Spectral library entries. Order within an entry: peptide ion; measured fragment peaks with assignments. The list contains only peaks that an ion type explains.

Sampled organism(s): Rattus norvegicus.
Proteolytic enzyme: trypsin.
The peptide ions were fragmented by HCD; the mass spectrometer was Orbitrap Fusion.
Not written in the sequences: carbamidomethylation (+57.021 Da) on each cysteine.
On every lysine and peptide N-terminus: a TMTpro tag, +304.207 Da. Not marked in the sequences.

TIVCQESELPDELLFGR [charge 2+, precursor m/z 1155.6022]
> 158.093 8 <y1-NH3>,
> 175.119 25 <y1>,
> 213.087 13 <int PD>,
> 215.114 8 <y2-NH3>,
> 232.141 13 <y2>,
> 305.215 31 <tag ion>,
> 342.130 22 <int PDE>,
> 362.182 10 <y3-NH3>,
> 378.268 12 <a1>,
> 379.208 8 <y3>,
> 406.262 100 <b1>,
> 455.214 15 <int ELPD>,
> 491.352 17 <a2>,
> 492.292 14 <y4>,
> 501.336 9 <b2-H2O>,
> 519.346 52 <b2>,
> 605.377 22 <y5>,
> 618.415 43 <b3>,
> 734.419 68 <y6>,
> 778.445 15 <b4>,
> 906.502 7 <b5>,
> 907.503 8 <b5 13C>,
> 946.499 34 <y8>,
> 1035.545 10 <b6>,
> 1059.583 23 <y9>,
> 1147.098 11 <precursor-NH3++>,
> 1251.622 13 <b8>,
> 1252.624 16 <b8 13C>,
> 1275.659 14 <y11>,
> 1364.702 8 <b9>,
> 1365.706 12 <b9 13C>
Certainty: high, 99%

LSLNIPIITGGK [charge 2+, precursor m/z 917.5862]
> 183.149 5 <int IP-CO>,
> 211.144 7 <int IP>,
> 305.214 36 <tag ion>,
> 390.304 18 <a1>,
> 418.298 47 <b1>,
> 451.320 41 <y1>,
> 505.330 29 <b2>,
> 508.341 17 <y2>,
> 565.363 35 <y3>,
> 590.419 7 <a3>,
> 600.404 7 <b3-H2O>,
> 618.414 19 <b3>,
> 666.410 38 <y4>,
> 704.462 13 <a4>,
> 732.457 100 <b4>,
> 779.495 25 <y5>,
> 817.547 18 <a5>,
> 845.541 60 <b5>,
> 909.073 6 <precursor-NH3++>,
> 989.631 81 <y7>,
> 1055.676 13 <b7>
Certainty: high, 99%

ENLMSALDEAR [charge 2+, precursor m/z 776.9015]
> 158.092 11 <y1-NH3>,
> 175.119 40 <y1>,
> 229.130 9 <y2-NH3>,
> 246.156 74 <y2>,
> 305.214 11 <tag ion>,
> 357.188 7 <y3-H2O>,
> 375.199 100 <y3>,
> 406.262 9 <a1>,
> 434.257 18 <b1>,
> 473.199 7 <y4-NH3>,
> 490.226 8 <y4>,
> 548.300 20 <b2>,
> 633.389 12 <a3>,
> 661.384 31 <b3>,
> 761.380 12 <y7>,
> 792.424 17 <b4>,
> 861.445 5 <b5-H2O>,
> 879.456 9 <b5>,
> 892.419 13 <y8>,
> 950.493 14 <b6>,
> 1005.503 8 <y9>,
> 1119.546 21 <y10>,
> 1178.604 10 <b8>,
> 1307.645 6 <b9>
Certainty: high, 99%

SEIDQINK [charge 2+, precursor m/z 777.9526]
> 305.215 66 <tag ion>,
> 392.247 23 <b1>,
> 451.320 93 <y1>,
> 493.294 16 <a2>,
> 521.289 70 <b2>,
> 565.363 77 <y2>,
> 634.373 28 <b3>,
> 678.447 32 <y3>,
> 749.399 100 <b4>,
> 768.948 17 <precursor-H2O++>,
> 789.478 18 <y4-NH3>,
> 806.505 34 <y4>,
> 877.458 80 <b5>,
> 921.532 24 <y5>,
> 990.542 42 <b6>,
> 1104.584 23 <b7>
Certainty: high, 99%

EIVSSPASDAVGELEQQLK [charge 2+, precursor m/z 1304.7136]
> 305.214 25 <tag ion>,
> 371.156 8 <int PASD>,
> 406.262 18 <a1>,
> 434.257 100 <b1>,
> 451.320 80 <y1>,
> 519.346 17 <a2>,
> 547.341 85 <b2>,
> 564.404 36 <y2>,
> 618.414 10 <a3>,
> 646.409 68 <b3>,
> 675.435 5 <y3-NH3>,
> 692.461 19 <y3>,
> 715.430 10 <b4-H2O>,
> 733.441 36 <b4>,
> 792.479 6 <a5>,
> 802.462 28 <b5-H2O>,
> 803.498 6 <y4-NH3>,
> 820.473 36 <b5>,
> 820.520 17 <y4>,
> 949.563 13 <y5>,
> 988.562 12 <b7>,
> 1062.647 12 <y6>,
> 1190.621 13 <b9>,
> 1248.709 18 <y8>,
> 1261.660 9 <b10>,
> 1296.211 6 <precursor-NH3++>,
> 1360.725 7 <b11>,
> 1418.816 6 <y10>,
> 1419.819 8 <y10 13C>
Certainty: high, 99%

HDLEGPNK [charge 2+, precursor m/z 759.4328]
> 305.214 53 <tag ion>,
> 414.278 14 <a1>,
> 442.273 39 <b1>,
> 451.320 100 <y1>,
> 557.300 68 <b2>,
> 662.415 24 <y3>,
> 670.384 19 <b3>,
> 702.410 18 <y4-NH3>,
> 719.437 49 <y4>,
> 799.426 33 <b4>,
> 848.478 13 <y5>
Certainty: high, 99%